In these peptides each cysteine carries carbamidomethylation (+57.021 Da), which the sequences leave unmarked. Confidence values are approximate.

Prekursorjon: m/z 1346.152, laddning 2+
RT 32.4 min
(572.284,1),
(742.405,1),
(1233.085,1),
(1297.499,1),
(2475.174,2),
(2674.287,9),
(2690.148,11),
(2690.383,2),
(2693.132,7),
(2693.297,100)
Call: TDQNSTELTGSPSNIKEFGIHNSSK 60%
Peak identities:
y5	572.284
y23	2475.174

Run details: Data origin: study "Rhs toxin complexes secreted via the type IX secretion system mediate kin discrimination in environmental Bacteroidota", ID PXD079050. Sample: Chryseobacterium nematophagum. Recorded for this sample: material: culture supernatant (secreted proteins); time: overnight culture; extract: TCA precipitation. Protein cleavage by trypsin. Tandem mass spectra were obtained on timsTOF HT.